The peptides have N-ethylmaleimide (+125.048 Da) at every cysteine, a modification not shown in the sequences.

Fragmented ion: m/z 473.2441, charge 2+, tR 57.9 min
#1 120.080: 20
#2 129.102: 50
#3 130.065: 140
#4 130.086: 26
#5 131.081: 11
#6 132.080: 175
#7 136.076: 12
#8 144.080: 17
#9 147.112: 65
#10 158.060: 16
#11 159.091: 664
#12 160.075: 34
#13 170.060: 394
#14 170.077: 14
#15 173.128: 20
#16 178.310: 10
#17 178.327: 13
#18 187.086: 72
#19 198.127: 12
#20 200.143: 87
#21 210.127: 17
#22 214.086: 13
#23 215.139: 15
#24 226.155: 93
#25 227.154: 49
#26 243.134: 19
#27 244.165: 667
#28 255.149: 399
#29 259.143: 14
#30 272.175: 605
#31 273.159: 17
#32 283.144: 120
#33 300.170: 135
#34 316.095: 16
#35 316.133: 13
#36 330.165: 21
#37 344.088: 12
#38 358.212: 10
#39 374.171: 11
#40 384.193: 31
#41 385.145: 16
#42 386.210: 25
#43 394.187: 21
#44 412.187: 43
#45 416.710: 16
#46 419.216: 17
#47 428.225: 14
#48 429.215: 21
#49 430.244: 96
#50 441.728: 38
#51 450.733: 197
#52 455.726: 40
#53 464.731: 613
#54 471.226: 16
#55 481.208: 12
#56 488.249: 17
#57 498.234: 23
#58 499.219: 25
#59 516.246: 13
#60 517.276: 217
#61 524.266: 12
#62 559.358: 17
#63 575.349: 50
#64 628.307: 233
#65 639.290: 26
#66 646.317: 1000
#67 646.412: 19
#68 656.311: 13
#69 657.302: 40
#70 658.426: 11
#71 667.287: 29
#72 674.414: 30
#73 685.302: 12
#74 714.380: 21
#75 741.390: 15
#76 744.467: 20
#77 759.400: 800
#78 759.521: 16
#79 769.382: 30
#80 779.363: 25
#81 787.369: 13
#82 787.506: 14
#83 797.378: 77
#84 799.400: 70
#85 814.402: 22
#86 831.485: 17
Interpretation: WLESWPK
Certainty: almost certain, 99%
Modifications: none | Theoretical neutral mass: 944.4756 Da | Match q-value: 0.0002 | Order taken from the database: none
Peak assignments:
147.112 → y1
244.165 → y2
430.244 → y3
517.276 → y4
259.143 → y4^2
646.317 → y5
759.400 → y6
300.170 → b2
429.215 → b3
516.246 → b4
129.102 → y1-18
130.086 → y1-17
226.155 → y2-18
628.307 → y5-18
741.390 → y6-18
498.234 → b4-18
272.175 → a2
488.249 → a4
464.731 → prec-17^2
215.139 → internal LE-28
243.134 → internal LE
330.165 → internal LES
159.091 → imm(W)

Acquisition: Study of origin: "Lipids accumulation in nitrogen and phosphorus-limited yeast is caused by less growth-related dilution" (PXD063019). The study covers Yarrowia lipolytica and Rhodotorula toruloides. Sample details: strain: IFO0880; material: cells; method: label-free data-dependent acquisition, Orbitrap Fusion Lumos. Protein cleavage by trypsin. Precursor fragmentation: HCD.